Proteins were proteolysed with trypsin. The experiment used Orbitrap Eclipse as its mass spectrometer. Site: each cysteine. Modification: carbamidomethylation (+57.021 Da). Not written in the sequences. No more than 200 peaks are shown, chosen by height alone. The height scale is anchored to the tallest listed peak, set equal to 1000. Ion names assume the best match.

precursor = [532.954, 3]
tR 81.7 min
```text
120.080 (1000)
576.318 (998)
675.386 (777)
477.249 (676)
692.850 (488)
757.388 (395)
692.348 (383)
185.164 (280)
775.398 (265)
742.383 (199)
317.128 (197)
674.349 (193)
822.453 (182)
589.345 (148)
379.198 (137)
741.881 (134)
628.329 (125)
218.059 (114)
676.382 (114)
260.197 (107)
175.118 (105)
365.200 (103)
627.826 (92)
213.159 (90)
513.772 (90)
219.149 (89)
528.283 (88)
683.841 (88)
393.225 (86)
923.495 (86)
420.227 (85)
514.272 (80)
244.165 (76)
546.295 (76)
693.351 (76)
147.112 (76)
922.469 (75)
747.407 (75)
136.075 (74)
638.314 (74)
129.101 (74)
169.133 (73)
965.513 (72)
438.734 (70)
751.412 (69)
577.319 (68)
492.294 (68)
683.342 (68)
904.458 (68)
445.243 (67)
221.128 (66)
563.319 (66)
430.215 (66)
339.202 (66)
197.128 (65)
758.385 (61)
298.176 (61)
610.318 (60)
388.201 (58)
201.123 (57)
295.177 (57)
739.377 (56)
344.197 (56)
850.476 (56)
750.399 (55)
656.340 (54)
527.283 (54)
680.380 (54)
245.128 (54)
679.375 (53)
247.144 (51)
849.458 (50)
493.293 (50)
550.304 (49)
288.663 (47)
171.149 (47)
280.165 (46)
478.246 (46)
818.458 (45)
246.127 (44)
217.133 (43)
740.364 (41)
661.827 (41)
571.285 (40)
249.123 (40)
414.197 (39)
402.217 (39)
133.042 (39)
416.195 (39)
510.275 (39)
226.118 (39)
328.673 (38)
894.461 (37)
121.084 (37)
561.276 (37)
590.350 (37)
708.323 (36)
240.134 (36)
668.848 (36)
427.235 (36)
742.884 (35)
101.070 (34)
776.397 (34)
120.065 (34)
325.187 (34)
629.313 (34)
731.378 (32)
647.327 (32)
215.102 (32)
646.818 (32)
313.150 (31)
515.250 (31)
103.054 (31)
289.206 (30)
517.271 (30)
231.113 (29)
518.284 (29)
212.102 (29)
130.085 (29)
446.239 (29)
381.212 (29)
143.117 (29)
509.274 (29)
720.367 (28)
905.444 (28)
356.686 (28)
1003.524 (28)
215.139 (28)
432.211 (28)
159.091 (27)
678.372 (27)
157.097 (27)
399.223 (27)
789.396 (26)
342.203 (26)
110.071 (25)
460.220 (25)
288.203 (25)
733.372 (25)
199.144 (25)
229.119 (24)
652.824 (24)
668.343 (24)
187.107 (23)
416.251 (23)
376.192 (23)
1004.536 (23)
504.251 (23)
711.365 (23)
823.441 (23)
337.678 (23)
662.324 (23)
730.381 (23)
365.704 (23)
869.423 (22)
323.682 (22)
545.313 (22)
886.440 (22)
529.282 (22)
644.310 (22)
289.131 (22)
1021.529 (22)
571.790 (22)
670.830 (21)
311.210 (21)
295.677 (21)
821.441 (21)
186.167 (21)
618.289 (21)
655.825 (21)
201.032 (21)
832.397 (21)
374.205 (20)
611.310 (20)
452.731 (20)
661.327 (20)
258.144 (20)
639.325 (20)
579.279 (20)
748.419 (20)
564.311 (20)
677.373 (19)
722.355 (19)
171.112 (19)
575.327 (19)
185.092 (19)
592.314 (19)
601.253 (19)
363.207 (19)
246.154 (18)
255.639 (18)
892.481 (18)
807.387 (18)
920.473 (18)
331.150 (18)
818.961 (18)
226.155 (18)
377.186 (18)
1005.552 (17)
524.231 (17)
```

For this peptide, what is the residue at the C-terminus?
Lysine [K].

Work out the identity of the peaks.
147.112 = y1 +K, 260.197 = y2 +I, 420.227 = y3 +C, 477.249 = y4 +G, 576.318 = y5 +V, 288.663 = y5²⁺, 675.386 = y6 +V, 822.453 = y7 +F, 923.495 = y8 +T, 245.128 = b2 +FP, 344.197 = b3 +V, 445.243 = b4 +T, 546.295 = b5 +T, 674.349 = b6 +Q, 775.398 = b7 +T, 922.469 = b8 +F, 1021.529 = b9 +V, 129.101 = y1-H2O, 130.085 = y1-NH3, 402.217 = y3-H2O, 460.220 = y4-NH3, 427.235 = b4-H2O, 528.283 = b5-H2O, 656.340 = b6-H2O, 757.388 = b7-H2O, 904.458 = b8-H2O, 905.444 = b8-NH3, 1003.524 = b9-H2O, 217.133 = a2, 747.407 = a7, 527.283 = precursor-NH3³⁺, 157.097 = int. VG, 169.133 = int. PV-CO, 171.149 = int. VV-CO, 197.128 = int. PV, 199.144 = int. VV, 201.123 = int. VT, 218.059 = int. GC, 219.149 = int. FV-CO, 221.128 = int. TF-CO, 231.113 = int. TF-H2O, 247.144 = int. FV, 249.123 = int. TF, 280.165 = int. PVT-H2O, 298.176 = int. PVT, 317.128 = int. VGC, 399.223 = int. PVTT, 416.195 = int. VVGC, 430.215 = int. VGCI, 432.211 = int. TTQT, 628.329 = int. PVTTQT, 101.070 = imm Q, 120.080 = imm F, 133.042 = imm C(cam), 121.084 = imm F+i, 529.282 = b5-H2O+i, 577.319 = y5+i, 758.385 = b7-H2O+i, 776.397 = b7+i

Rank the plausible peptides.
FPVTTQTFVVGCIK (prob. 0.98)